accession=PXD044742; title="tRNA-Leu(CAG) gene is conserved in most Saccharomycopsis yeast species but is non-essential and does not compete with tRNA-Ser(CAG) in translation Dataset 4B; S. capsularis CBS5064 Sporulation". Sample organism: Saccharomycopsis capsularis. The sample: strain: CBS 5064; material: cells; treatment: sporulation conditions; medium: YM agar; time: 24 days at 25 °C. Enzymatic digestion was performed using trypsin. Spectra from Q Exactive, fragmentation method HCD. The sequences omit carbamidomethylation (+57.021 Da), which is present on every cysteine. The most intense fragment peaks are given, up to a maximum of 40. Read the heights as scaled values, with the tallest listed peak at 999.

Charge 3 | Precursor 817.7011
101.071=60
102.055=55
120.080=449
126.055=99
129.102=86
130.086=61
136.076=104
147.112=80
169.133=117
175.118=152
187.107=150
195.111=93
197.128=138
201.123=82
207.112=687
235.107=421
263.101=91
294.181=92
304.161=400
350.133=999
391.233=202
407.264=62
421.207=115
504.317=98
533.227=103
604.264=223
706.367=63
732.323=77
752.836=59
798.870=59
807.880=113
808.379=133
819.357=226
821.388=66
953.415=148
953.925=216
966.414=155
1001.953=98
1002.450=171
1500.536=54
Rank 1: SYDIPPPVIADDSDFSQANDER - strong, 90%
PTMs: none; Elemental formula: C105H155N27O41; Calculated monoisotopic mass: 2450.0874 Da; Mass error: -2.4 ppm; Share of listed intensity explained: 50%; Cleavages seen: 7 of 21; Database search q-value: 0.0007; Source protein: phosphoglycerate mutase (2,3-diphosphoglycerate-dependent) (DASC09_027150, A0AAV5QM16); Location: 117-138; Stretches of unproven order: S1-D14, N19-D20
Peaks accounted for:
175.118 → y1
304.161 → y2
533.227 → y4
604.264 → y5
732.323 → y6
819.357 → y7
966.414 → y8
294.181 → PPV internal
350.133 → SDF internal
391.233 → PPPV internal
407.264 → PPVI internal
504.317 → PPPVI internal
101.071 → Imm-Q
102.055 → Imm-E
120.080 → Imm-F
136.076 → Imm-Y